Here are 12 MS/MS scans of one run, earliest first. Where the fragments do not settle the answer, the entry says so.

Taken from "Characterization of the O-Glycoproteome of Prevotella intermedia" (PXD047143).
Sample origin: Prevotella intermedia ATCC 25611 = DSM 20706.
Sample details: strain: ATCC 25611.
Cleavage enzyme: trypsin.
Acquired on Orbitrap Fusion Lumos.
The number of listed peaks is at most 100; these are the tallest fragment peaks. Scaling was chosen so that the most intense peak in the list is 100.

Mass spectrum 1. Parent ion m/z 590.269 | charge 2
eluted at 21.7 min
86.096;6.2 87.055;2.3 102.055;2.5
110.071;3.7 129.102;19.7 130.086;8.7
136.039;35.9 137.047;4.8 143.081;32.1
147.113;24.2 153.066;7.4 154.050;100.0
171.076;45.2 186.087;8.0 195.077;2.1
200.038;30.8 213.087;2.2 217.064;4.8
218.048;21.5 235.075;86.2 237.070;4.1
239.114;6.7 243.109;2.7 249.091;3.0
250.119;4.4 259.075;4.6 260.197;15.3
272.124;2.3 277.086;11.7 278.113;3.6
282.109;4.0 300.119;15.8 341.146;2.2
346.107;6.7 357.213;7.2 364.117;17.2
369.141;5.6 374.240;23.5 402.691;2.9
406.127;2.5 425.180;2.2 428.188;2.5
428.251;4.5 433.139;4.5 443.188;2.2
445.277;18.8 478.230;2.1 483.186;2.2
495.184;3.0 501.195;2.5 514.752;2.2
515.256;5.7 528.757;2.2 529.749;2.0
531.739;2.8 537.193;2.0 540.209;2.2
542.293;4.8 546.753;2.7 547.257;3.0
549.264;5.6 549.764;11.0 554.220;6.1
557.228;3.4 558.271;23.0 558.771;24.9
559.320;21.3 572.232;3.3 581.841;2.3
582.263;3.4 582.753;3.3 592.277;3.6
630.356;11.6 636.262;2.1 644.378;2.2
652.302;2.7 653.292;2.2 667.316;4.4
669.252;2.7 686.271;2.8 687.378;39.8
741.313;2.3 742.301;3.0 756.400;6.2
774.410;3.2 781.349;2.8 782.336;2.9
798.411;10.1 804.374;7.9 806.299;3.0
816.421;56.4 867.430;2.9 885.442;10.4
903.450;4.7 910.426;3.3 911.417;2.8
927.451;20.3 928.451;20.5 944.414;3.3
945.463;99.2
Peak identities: -
Possible peptides: no confident match

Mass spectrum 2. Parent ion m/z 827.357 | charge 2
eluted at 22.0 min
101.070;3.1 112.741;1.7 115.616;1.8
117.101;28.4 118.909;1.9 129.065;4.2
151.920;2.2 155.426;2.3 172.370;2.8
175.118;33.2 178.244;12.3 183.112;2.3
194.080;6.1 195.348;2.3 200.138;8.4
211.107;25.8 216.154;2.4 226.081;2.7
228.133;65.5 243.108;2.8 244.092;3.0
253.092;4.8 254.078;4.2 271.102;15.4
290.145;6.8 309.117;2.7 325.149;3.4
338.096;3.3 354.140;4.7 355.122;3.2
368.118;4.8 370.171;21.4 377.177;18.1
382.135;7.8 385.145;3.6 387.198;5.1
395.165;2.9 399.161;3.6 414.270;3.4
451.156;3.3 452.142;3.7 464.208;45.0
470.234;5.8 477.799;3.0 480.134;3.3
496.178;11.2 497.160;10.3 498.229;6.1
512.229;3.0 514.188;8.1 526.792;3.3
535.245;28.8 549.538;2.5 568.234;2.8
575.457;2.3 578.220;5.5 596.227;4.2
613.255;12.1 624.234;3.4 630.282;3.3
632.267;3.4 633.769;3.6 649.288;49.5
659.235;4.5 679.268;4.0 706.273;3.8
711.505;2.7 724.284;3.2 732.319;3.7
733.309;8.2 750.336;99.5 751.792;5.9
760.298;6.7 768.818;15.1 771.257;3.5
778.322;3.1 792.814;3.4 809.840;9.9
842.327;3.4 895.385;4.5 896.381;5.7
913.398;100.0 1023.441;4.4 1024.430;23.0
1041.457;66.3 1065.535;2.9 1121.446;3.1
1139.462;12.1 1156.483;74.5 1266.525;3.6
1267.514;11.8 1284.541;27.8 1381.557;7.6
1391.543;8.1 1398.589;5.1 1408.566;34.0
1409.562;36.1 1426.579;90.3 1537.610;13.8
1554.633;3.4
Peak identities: -
Possible peptides: no reliable match

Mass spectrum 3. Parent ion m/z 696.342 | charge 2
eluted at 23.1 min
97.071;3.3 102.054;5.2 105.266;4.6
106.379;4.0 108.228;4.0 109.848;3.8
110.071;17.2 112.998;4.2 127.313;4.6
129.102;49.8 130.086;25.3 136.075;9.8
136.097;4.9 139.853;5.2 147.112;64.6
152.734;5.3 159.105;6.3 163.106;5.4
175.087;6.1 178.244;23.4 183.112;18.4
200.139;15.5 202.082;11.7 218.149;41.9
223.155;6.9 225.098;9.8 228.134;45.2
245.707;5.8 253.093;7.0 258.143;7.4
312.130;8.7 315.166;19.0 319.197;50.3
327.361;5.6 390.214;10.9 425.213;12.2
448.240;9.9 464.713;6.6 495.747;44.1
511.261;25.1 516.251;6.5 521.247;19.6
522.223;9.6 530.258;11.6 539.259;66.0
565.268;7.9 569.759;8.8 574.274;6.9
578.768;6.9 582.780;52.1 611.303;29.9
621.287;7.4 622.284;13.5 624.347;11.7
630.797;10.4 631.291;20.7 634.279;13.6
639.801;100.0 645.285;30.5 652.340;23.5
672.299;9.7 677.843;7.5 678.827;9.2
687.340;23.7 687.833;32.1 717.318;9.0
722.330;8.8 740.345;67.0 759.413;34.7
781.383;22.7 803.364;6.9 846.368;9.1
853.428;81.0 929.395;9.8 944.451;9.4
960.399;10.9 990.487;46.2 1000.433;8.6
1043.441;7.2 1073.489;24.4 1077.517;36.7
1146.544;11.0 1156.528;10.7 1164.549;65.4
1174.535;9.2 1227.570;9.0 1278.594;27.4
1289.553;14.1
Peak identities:
* 147.112 = y(1)
* 218.149 = y(2)
* 319.197 = y(3)
* 448.240 = y(4)
* 611.303 = y(5)
* 740.345 = y(6)
* 853.428 = y(7)
* 990.487 = y(8)
* 495.747 = y(8)(2+)
* 1077.517 = y(9)
* 1164.549 = y(10)
* 582.780 = y(10)(2+)
* 1278.594 = y(11)
* 639.801 = y(11)(2+)
* 228.134 = b(2)
* 315.166 = b(3)
* 539.259 = b(5)
* 652.340 = b(6)
* 781.383 = b(7)
* 944.451 = b(8)
* 1073.489 = b(9)
* 1174.535 = b(10)
* 129.102 = y(1)-H2O
* 130.086 = y(1)-NH3
* 722.330 = y(6)-H2O
* 530.258 = y(9)-H2O(2+)
* 1146.544 = y(10)-H2O
* 630.797 = y(11)-H2O(2+)
* 631.291 = y(11)-NH3(2+)
* 521.247 = b(5)-H2O
* 1156.528 = b(10)-H2O
* 578.768 = b(10)-H2O(2+)
* 1227.570 = b(11)-H2O
* 200.139 = a(2)
* 511.261 = a(5)
* 624.347 = a(6)
* 687.340 = p-H2O(2+)
* 687.833 = p-NH3(2+)
* 202.082 = NS internal
* 225.098 = SH internal
* 312.130 = SSH internal
* 425.213 = SSHI internal
* 102.054 = immonium E
* 110.071 = immonium H
* 136.075 = immonium Y
Possible peptides:
1. INSSHIEYETAK	0.99

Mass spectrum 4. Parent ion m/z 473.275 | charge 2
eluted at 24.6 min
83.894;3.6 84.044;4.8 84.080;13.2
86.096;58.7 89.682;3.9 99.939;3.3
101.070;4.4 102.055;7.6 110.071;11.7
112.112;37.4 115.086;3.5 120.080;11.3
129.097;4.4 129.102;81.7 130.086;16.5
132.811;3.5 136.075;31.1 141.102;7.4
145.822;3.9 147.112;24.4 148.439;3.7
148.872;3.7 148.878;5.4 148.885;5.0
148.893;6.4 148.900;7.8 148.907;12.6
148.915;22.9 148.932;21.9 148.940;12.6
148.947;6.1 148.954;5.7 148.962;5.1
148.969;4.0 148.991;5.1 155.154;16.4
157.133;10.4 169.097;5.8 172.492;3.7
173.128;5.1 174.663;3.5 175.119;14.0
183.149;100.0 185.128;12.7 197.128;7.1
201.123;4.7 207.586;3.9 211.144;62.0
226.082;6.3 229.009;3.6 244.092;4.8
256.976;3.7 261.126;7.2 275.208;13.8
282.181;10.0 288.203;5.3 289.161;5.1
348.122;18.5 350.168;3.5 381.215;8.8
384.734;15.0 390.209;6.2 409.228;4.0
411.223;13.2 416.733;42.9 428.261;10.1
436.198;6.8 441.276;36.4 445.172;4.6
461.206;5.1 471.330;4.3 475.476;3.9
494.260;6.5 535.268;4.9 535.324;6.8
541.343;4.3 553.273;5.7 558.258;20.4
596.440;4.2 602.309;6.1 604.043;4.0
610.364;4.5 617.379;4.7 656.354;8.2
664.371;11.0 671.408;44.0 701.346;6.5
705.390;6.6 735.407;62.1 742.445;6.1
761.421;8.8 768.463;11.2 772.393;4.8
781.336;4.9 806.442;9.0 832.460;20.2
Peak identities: -
Possible peptides: unassigned

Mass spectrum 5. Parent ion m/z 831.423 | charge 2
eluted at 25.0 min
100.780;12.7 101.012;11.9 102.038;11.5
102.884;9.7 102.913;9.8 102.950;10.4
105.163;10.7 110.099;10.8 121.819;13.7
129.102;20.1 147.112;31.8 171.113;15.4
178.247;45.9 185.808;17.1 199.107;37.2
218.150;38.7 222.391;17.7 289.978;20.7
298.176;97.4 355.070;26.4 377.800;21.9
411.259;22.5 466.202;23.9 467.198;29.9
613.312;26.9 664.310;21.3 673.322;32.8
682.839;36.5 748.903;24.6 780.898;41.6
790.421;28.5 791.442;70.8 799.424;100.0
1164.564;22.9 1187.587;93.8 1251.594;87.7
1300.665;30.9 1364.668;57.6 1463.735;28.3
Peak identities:
* 147.112 = y(1)
* 218.150 = y(2)
* 1164.564 = y(10)
* 1251.594 = y(11)
* 1364.668 = y(12)
* 682.839 = y(12)(2+)
* 1463.735 = y(13)
* 780.898 = y(14)(2+)
* 199.107 = b(2)
* 298.176 = b(3)
* 411.259 = b(4)
* 613.312 = b(6)
* 673.322 = b(12)(2+)
* 129.102 = y(1)-H2O
* 1187.587 = y(11)-CH4SO
* 1300.665 = y(12)-CH4SO
* 748.903 = y(14)-CH4SO(2+)
* 664.310 = b(12)-H2O(2+)
* 171.113 = a(2)
* 799.424 = p-CH4SO(2+)
Possible peptides:
1. TPVLSDEQM[+15.9949]KEAVAK	0.99

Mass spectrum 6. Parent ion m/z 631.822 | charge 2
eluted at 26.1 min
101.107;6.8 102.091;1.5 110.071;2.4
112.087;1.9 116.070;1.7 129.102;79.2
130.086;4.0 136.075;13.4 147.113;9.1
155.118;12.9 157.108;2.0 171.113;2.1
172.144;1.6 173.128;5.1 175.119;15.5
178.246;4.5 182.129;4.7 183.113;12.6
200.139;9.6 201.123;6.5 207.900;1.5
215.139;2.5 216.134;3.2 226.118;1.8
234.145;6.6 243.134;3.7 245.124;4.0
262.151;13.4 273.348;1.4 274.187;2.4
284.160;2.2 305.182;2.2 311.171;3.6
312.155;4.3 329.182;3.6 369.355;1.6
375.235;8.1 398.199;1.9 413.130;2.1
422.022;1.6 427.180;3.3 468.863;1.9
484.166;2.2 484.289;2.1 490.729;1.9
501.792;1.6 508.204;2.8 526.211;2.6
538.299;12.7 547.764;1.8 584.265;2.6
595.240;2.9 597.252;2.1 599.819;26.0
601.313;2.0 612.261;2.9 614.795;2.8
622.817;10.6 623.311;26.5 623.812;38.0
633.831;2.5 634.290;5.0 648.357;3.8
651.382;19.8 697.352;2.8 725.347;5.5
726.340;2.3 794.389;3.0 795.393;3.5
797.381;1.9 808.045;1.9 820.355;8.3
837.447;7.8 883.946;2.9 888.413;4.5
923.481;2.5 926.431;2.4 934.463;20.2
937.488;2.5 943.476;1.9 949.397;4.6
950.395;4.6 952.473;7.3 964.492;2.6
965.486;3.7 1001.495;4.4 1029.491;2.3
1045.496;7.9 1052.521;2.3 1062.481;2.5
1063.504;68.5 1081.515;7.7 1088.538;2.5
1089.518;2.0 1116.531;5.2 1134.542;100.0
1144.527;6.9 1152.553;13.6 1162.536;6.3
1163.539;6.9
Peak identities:
* 175.119 = y(1)
* 262.151 = y(2)
* 375.235 = y(3)
* 538.299 = y(4)
* 651.382 = y(5)
* 837.447 = y(7)
* 934.463 = y(8)
* 1063.504 = y(9)
* 1134.542 = y(10)
* 200.139 = b(2)
* 329.182 = b(3)
* 612.261 = b(6)
* 725.347 = b(7)
* 888.413 = b(8)
* 1001.495 = b(9)
* 157.108 = y(1)-H2O
* 245.124 = y(2)-NH3
* 1045.496 = y(9)-H2O
* 1116.531 = y(10)-H2O
* 182.129 = b(2)-H2O
* 183.113 = b(2)-NH3
* 311.171 = b(3)-H2O
* 312.155 = b(3)-NH3
* 595.240 = b(6)-NH3
* 101.107 = a(1)
* 172.144 = a(2)
* 584.265 = a(6)
* 697.352 = a(7)
* 622.817 = p-H2O(2+)
* 623.311 = p-NH3(2+)
* 173.128 = IS-CO internal
* 201.123 = IS internal
* 215.139 = EL-CO internal
* 243.134 = EL internal
* 413.130 = ED[-18.0106]GE internal
* 112.087 = immonium R-NH3
* 136.075 = immonium Y
* 623.812 = p-NH3(2+) M+1
Possible peptides:
1. KAED[-18.0106]GELYISR	0.85
2. none of these	0.15

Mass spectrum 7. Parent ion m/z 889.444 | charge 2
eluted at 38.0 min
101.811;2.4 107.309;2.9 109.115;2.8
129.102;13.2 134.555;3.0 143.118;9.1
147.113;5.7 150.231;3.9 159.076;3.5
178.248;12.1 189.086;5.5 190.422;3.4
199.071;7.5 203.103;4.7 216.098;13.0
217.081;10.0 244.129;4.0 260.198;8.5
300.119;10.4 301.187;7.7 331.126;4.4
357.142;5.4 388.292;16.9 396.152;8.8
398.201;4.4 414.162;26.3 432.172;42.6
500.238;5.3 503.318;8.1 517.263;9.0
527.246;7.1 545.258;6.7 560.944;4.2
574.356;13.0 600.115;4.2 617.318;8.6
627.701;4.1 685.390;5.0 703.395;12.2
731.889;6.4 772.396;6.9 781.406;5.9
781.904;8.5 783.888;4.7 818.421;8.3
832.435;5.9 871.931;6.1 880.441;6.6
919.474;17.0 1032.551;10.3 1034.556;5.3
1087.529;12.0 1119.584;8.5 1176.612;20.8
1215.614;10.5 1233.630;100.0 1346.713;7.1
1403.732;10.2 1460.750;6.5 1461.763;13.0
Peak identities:
* 147.113 = y(1)
* 260.198 = y(2)
* 388.292 = y(3)
* 503.318 = y(4)
* 574.356 = y(5)
* 703.395 = y(6)
* 818.421 = y(7)
* 919.474 = y(8)
* 1032.551 = y(9)
* 1119.584 = y(10)
* 1176.612 = y(11)
* 1233.630 = y(12)
* 617.318 = y(12)(2+)
* 1346.713 = y(13)
* 1403.732 = y(14)
* 1460.750 = y(15)
* 781.406 = y(16)(2+)
* 217.081 = b(2)
* 432.172 = b(5)
* 545.258 = b(6)
* 129.102 = y(1)-H2O
* 685.390 = y(6)-H2O
* 1215.614 = y(12)-H2O
* 772.396 = y(16)-H2O(2+)
* 199.071 = b(2)-H2O
* 300.119 = b(3)-H2O
* 357.142 = b(4)-H2O
* 414.162 = b(5)-H2O
* 527.246 = b(6)-H2O
* 189.086 = a(2)
* 517.263 = a(6)
* 880.441 = p-H2O(2+)
* 159.076 = TG internal
* 203.103 = TT internal
* 216.098 = TGG internal
* 244.129 = DK internal
* 781.904 = y(16)(2+) M+1
Possible peptides:
1. DTTGGIGGSLTDEADKLK	0.99

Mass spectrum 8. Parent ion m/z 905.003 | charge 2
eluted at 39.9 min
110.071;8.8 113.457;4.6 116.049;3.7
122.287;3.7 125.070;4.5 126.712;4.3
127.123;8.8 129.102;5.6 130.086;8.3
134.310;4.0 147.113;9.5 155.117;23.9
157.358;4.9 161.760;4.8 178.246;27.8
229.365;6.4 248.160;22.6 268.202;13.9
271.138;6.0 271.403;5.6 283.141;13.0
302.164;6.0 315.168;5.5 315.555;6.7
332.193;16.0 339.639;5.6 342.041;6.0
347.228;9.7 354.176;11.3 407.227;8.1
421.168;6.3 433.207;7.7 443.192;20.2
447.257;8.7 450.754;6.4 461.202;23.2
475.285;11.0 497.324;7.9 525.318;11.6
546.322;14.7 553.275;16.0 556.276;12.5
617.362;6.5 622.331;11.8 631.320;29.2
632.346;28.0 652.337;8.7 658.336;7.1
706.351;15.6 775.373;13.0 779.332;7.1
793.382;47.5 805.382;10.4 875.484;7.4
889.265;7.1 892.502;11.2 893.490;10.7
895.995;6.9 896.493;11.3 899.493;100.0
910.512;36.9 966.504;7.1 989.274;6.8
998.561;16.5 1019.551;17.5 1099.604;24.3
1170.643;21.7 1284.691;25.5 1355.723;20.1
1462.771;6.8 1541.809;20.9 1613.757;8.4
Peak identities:
* 147.113 = y(1)
* 248.160 = y(2)
* 347.228 = y(3)
* 475.285 = y(4)
* 546.322 = y(5)
* 617.362 = y(6)
* 899.493 = y(9)
* 998.561 = y(10)
* 1099.604 = y(11)
* 1170.643 = y(12)
* 1284.691 = y(13)
* 1355.723 = y(14)
* 1541.809 = y(15)
* 155.117 = b(1)
* 268.202 = b(2)
* 525.318 = b(4)
* 910.512 = b(8)
* 632.346 = b(12)(2+)
* 1462.771 = b(14)
* 129.102 = y(1)-H2O
* 130.086 = y(1)-NH3
* 622.331 = b(5)-NH3
* 892.502 = b(8)-H2O
* 893.490 = b(8)-NH3
* 127.123 = a(1)
* 497.324 = a(4)
* 895.995 = p-H2O(2+)
* 896.493 = p-NH3(2+)
* 271.138 = AAQ internal
* 283.141 = PAN internal
* 354.176 = PANA internal
* 553.275 = PANAAQ internal
Possible peptides:
1. [+26.0157]-KLWANATVPANAAQVTK	0.90

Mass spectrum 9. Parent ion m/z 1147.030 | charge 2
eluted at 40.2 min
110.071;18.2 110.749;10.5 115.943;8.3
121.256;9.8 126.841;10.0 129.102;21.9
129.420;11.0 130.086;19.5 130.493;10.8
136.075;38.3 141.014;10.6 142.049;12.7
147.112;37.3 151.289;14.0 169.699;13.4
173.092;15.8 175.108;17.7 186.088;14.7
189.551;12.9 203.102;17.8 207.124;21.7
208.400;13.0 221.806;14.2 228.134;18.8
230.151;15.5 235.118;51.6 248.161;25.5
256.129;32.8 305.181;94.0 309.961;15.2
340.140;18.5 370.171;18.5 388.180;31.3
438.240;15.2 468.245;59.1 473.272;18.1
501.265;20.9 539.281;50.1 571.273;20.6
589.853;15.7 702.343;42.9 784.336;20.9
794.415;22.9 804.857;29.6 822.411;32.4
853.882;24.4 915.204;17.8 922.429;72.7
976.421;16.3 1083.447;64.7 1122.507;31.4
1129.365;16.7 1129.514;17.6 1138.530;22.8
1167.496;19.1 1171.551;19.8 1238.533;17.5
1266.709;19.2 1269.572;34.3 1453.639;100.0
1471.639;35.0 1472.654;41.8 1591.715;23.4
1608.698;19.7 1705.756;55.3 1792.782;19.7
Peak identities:
* 147.112 = y(1)
* 248.161 = y(2)
* 305.181 = y(3)
* 468.245 = y(4)
* 539.281 = y(5)
* 702.343 = y(6)
* 922.429 = y(8)
* 1122.507 = y(10)
* 1269.572 = y(11)
* 1471.639 = y(12)
* 1608.698 = y(13)
* 804.857 = y(13)(2+)
* 1705.756 = y(14)
* 1792.782 = y(15)
* 203.102 = b(2)
* 388.180 = b(4)
* 501.265 = b(5)
* 822.411 = b(8)
* 1171.551 = b(10)
* 1591.715 = b(14)
* 129.102 = y(1)-H2O
* 130.086 = y(1)-NH3
* 230.151 = y(2)-H2O
* 1453.639 = y(12)-H2O
* 256.129 = b(3)-H2O
* 370.171 = b(4)-H2O
* 571.273 = b(6)-NH3
* 175.108 = a(2)
* 473.272 = a(5)
* 794.415 = a(8)
* 173.092 = TA internal
* 186.088 = AN internal
* 207.124 = PH-CO internal
* 228.134 = NL internal
* 235.118 = PH internal
* 340.140 = HW[+15.9949] internal
* 784.336 = PHW[+15.9949]FAE internal
* 110.071 = immonium H
* 136.075 = immonium Y
* 1472.654 = y(12) M+1
Possible peptides:
1. TTANLSPHW[+15.9949]FAEGYYAYGTK	0.90

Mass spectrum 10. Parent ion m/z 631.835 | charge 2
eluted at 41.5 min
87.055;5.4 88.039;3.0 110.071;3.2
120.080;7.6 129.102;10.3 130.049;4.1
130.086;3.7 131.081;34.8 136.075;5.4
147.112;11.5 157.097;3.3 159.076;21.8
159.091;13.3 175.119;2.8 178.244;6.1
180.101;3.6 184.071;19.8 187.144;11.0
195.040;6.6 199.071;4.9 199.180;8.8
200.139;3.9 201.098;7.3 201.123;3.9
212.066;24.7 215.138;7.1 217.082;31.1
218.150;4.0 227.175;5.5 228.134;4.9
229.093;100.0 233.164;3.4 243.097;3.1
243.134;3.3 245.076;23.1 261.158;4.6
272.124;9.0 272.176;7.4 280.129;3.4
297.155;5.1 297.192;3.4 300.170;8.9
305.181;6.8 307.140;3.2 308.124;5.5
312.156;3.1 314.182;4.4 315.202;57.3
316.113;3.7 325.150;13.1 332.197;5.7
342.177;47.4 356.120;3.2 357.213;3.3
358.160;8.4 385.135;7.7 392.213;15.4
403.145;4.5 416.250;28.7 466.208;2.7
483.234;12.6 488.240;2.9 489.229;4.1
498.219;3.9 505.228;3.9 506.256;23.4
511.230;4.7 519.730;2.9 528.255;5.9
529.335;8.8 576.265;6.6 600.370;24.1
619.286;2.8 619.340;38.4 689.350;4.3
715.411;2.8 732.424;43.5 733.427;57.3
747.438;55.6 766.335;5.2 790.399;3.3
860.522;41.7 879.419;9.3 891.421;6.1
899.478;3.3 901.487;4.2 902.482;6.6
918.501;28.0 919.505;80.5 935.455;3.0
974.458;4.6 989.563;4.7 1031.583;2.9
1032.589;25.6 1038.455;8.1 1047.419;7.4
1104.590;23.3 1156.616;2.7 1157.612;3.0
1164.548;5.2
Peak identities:
* 147.112 = y(1)
* 218.150 = y(2)
* 315.202 = y(3)
* 416.250 = y(4)
* 529.335 = y(5)
* 600.370 = y(6)
* 747.438 = y(7)
* 860.522 = y(8)
* 989.563 = y(9)
* 1104.590 = y(10)
* 159.076 = b(2)
* 403.145 = b(4)
* 129.102 = y(1)-H2O
* 130.086 = y(1)-NH3
* 200.139 = y(2)-H2O
* 201.123 = y(2)-NH3
* 297.192 = y(3)-H2O
* 1157.612 = y(11)-H2O
* 385.135 = b(4)-H2O
* 498.219 = b(5)-H2O
* 131.081 = a(2)
* 316.113 = AN[+0.9840]E internal
* 332.197 = IFA internal
* 358.160 = N[+0.9840]EI internal
* 505.228 = N[+0.9840]EIF internal
* 120.080 = immonium F
Possible peptides:
1. SAN[+0.9840]EIFAITPAK	0.99

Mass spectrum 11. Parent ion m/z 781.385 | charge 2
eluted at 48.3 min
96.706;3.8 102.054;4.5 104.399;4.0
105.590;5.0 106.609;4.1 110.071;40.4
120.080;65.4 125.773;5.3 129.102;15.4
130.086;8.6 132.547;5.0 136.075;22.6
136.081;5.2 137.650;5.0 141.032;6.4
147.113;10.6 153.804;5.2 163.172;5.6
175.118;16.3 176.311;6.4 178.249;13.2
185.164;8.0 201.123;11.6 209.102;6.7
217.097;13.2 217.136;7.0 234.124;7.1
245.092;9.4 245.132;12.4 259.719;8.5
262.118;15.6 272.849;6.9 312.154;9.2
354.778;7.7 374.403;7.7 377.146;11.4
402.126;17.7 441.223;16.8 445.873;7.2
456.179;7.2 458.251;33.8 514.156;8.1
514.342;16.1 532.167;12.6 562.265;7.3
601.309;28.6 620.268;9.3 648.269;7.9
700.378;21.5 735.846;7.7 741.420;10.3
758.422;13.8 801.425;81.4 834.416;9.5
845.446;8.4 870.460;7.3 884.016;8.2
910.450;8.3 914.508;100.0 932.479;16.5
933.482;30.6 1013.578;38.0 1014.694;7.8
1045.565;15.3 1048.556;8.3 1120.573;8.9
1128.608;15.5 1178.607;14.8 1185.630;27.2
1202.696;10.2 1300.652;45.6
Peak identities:
* 175.118 = y(1)
* 458.251 = y(3)
* 601.309 = y(4)
* 700.378 = y(5)
* 801.425 = y(6)
* 914.508 = y(7)
* 1013.578 = y(8)
* 1128.608 = y(9)
* 1185.630 = y(10)
* 1300.652 = y(11)
* 262.118 = b(2)
* 377.146 = b(3)
* 441.223 = y(3)-NH3
* 245.092 = b(2)-NH3
* 532.167 = b(5)-NH3
* 234.124 = a(2)
* 201.123 = TV internal
* 402.126 = NDGD internal
* 120.080 = immonium F
Possible peptides:
1. FNDGDVITVE[+14.0157]PWR	0.90

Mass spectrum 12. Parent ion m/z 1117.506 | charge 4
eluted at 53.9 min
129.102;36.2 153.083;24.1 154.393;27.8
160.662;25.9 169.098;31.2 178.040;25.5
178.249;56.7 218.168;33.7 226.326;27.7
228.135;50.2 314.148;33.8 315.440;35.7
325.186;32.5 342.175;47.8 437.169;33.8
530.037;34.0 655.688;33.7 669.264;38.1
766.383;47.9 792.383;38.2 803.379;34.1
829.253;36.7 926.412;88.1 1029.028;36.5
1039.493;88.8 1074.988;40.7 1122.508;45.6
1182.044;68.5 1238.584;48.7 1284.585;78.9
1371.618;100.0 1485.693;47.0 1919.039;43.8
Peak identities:
* 766.383 = y(6)
* 926.412 = y(7)
* 1039.493 = y(8)
* 1284.585 = y(10)
* 1371.618 = y(11)
* 1074.988 = y(18)(2+)
* 228.135 = b(3)
* 342.175 = b(4)
* 129.102 = a(2)
* 314.148 = QGQ internal
Possible peptides:
1. VGANDSPNSQVDNDNKYWIAQGQAM[+15.9949]FNLSNMLC[+57.0215]GYNEKR isolated at M+2	0.50
2. none of these	0.50